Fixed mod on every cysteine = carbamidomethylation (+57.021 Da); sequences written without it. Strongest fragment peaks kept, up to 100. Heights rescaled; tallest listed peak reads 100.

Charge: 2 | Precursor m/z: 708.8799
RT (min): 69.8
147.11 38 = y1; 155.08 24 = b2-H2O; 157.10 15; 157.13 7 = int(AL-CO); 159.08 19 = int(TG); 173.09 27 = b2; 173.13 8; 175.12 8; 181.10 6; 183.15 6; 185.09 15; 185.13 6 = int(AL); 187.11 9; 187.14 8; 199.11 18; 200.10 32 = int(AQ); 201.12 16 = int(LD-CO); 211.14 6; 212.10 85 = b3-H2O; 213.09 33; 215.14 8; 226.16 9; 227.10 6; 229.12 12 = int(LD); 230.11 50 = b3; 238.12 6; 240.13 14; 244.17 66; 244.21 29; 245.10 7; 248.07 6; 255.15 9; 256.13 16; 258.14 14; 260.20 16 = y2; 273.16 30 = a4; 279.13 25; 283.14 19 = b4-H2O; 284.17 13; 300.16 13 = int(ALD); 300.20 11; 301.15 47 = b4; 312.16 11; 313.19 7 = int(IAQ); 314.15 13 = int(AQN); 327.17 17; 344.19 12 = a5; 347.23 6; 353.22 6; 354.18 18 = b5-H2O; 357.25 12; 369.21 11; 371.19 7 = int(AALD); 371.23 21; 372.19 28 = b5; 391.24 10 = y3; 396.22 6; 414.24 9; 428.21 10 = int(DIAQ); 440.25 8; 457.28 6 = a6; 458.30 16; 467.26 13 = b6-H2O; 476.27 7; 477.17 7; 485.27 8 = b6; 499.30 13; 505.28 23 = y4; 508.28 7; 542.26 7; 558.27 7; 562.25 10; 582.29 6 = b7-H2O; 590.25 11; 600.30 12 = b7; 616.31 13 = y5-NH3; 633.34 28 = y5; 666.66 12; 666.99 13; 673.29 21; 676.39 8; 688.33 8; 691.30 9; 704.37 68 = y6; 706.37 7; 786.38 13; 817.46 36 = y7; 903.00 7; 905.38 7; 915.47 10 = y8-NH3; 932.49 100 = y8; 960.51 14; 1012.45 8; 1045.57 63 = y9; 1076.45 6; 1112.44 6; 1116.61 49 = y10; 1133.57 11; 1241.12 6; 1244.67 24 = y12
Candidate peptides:
* ATGAALDIAQNMLK 0.99
PTMs: none; Error: +0.7 ppm; Intensity explained: 58%; Cleavages seen: 12 of 13; Protein's organism: Entamoeba histolytica; Observed mass: 1415.745 Da; Residues whose order the peaks leave open: A1-T2

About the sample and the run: The origin of the sample is Entamoeba histolytica HM-1:IMSS. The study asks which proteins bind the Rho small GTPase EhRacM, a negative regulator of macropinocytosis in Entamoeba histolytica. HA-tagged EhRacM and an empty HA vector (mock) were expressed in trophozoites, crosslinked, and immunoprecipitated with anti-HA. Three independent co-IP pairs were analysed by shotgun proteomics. Recorded for this sample: strain: HM-1:IMSS; material: trophozoites; genotype: empty vector (pEhEx-HA mock); treatment: DSP crosslinking; medium: BIS medium; extract: anti-HA co-immunoprecipitation eluate. Protease: trypsin. The peptides were measured on Orbitrap Fusion Lumos.